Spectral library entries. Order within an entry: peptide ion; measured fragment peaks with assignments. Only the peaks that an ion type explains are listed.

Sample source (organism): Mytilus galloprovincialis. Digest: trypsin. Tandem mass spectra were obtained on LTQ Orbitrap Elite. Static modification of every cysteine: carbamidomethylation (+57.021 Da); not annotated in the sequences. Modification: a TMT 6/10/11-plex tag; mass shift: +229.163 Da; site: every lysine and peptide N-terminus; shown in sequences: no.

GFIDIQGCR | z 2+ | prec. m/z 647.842
-----
101.070;59 "Imm-Q"
112.087;33 "Imm-R-NH3"
120.081;73 "Imm-F"
133.043;67 "Imm-C(cam)"
158.093;78 "y1-NH3"
175.119;212 "y1"
230.170;431 "tag ion"
287.192;66 "b1"
318.123;100 "y2-NH3"
375.145;53 "y3-NH3"
376.185;35 "internal FID"
392.172;83 "y3"
406.264;117 "a2"
434.260;203 "b2"
503.203;46 "y4-NH3"
519.349;49 "a3"
547.344;113 "b3"
633.313;607 "y5"
662.371;999 "b4"
731.321;38 "y6-NH3"
747.461;50 "a5"
748.341;166 "y6"
775.452;145 "b5"
861.423;46 "y7"
875.520;56 "a6"
903.516;70 "b6"
960.531;86 "b7"
-----
Match confidence: secure

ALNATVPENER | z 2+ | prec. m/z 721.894
-----
175.119;492 "y1"
230.170;999 "tag ion"
273.213;387 "a1"
287.135;137 "y2-NH3"
301.207;709 "b1"
341.146;263 "internal PEN"
414.293;235 "b2"
418.204;276 "y3"
528.336;367 "b3"
599.371;389 "b4"
644.300;644 "y5"
672.427;169 "a5"
700.420;859 "b5"
771.497;161 "a6"
799.487;417 "b6"
915.448;160 "y8"
1029.495;529 "y9"
1142.573;584 "y10"
-----
Match confidence: secure

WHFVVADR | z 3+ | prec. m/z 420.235
-----
110.071;249 "Imm-H"
120.081;999 "Imm-F"
175.119;403 "y1"
199.144;49 "internal VV"
230.170;394 "tag ion"
273.120;137 "y2-NH3"
344.156;43 "y3-NH3"
361.182;163 "y3"
388.255;68 "a1"
416.250;403 "b1"
443.227;46 "y4-NH3"
460.251;477 "y4"
525.315;141 "a2"
553.308;602 "b2"
559.321;310 "y5"
706.391;248 "y6"
-----
Match confidence: secure

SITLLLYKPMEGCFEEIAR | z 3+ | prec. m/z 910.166
-----
120.081;70 "Imm-F"
136.076;74 "Imm-Y"
175.119;113 "y1"
230.170;441 "tag ion"
289.207;36 "a1"
317.203;76 "b1"
359.241;40 "y3"
430.288;117 "b2"
488.283;67 "y4"
531.335;103 "b3"
616.423;41 "a4"
644.417;315 "b4"
757.500;330 "b5"
870.584;97 "b6"
981.441;68 "y8"
1033.638;78 "b7"
1110.491;66 "y9"
1321.539;100 "y11-NH3"
1338.586;999 "y11"
-----
Match confidence: secure

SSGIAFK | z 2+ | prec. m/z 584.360
-----
120.081;44 "Imm-F"
230.170;999 "tag ion"
289.208;50 "a1"
317.203;94 "b1"
376.240;26 "a2"
376.275;200 "y1"
404.234;60 "b2"
433.261;54 "a3"
461.255;197 "b3"
523.344;174 "y2"
546.343;197 "a4"
574.339;237 "b4"
594.380;218 "y3"
617.381;41 "a5"
645.375;263 "b5"
707.465;25 "y4"
764.491;37 "y5"
792.443;169 "b6"
851.519;66 "y6"
-----
Match confidence: secure